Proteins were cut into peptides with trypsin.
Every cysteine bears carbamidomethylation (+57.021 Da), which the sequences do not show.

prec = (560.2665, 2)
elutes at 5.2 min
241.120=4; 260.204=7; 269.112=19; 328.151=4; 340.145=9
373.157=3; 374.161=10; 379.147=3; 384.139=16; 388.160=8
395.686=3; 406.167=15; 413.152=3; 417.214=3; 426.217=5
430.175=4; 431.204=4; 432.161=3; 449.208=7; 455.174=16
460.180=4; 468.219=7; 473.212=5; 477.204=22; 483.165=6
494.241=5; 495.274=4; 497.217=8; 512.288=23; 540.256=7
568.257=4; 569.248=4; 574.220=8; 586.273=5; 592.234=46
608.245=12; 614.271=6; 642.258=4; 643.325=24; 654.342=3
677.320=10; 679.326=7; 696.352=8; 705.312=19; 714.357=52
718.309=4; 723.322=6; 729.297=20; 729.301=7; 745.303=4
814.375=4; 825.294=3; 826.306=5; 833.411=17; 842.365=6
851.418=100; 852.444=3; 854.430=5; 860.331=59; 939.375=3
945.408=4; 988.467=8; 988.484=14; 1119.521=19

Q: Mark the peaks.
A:
- y(4), 512.288
- y(5) +M, 643.325
- y(6) +A, 714.357
- y(7) +H, 851.418
- y(7) 2+, 426.217
- y(8) +H, 988.484
- b(2) +MH, 269.112
- b(3) +H, 406.167
- b(4) +A, 477.204
- b(5) +M, 608.245
- b(6) +H, 745.303
- b(6) 2+, 373.157
- b(7) +D, 860.331
- y(6)-H2O, 696.352
- y(7)-H2O, 833.411
- y(7)-H2O 2+, 417.214
- b(3)-H2O, 388.160
- a(4), 449.208
- precursor, 1119.521
- int. HAM, 340.145
- int. AMHD, 455.174
- int. MHDL, 497.217

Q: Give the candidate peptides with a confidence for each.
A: MHHAMHDLK
Estimated probability: 0.99
Not ruled out: n/a

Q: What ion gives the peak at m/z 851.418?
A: You are looking at y(7) at m/z 851.418, which corresponds to the last 7 residues (HAMHDLK), charge 1+.

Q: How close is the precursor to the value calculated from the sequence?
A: Taking 560.2630 as the calculated m/z, the error equals +6.3 ppm.

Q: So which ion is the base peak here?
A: It is y(7) at m/z 851.418: the last 7 residues (HAMHDLK), charge 1+.